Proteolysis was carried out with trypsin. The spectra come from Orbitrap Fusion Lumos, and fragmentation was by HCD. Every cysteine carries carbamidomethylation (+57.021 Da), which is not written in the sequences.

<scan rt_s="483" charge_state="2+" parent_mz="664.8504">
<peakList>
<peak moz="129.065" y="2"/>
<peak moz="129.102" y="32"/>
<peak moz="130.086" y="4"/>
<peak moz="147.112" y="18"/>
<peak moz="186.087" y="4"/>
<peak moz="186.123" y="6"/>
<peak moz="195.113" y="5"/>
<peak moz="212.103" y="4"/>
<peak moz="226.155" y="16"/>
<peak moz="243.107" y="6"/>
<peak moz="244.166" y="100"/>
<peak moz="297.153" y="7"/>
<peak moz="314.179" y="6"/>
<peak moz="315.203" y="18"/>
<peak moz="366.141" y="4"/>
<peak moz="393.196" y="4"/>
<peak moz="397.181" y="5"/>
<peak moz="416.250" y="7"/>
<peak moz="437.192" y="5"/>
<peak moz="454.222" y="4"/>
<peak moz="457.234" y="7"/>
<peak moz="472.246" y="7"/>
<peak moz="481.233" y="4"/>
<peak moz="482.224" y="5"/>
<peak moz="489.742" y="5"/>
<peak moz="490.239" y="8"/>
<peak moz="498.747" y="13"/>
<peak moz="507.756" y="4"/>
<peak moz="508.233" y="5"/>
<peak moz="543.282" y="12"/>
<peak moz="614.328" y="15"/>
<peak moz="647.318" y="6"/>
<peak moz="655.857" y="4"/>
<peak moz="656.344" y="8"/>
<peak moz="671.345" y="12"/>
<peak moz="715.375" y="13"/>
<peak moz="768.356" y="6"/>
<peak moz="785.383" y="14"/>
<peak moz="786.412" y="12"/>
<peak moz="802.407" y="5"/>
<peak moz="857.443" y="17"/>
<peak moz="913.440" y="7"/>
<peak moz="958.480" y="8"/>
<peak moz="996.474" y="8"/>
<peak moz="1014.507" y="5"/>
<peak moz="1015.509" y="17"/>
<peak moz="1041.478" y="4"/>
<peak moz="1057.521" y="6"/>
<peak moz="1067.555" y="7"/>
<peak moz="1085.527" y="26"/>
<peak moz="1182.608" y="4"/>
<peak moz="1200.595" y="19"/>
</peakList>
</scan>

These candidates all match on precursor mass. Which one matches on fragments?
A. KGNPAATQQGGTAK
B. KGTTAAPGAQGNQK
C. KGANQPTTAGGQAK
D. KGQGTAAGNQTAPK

D.

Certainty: 99%
Fragment assignments: 244.166 y2 | 129.102 y1-H2O | 1085.527 b12 | 1200.595 y13 | 315.203 y3 | 147.112 y1 | 1015.509 y11 | 857.443 y9 | 226.155 y2-H2O | 614.328 b7 | 785.383 b9 | 715.375 y7 | 498.747 b11-H2O(2+) | 786.412 y8 | 671.345 b8 | 543.282 b6 | 996.474 b11-H2O | 656.344 precursor-NH3(2+) | 958.480 y10 | 416.250 y4 | 472.246 b5 | 457.234 b10(2+) | 913.440 b10 | 297.153 b3-NH3 | 768.356 b9-NH3 | 243.107 internal NQ | 314.179 b3 | 186.123 b2 | 1014.507 b11 | 393.196 b9(2+) | 130.086 y1-NH3 | 655.857 precursor-H2O(2+) | 1182.608 b13 | 507.756 b11(2+) | 186.087 internal GQ | 129.065 internal AG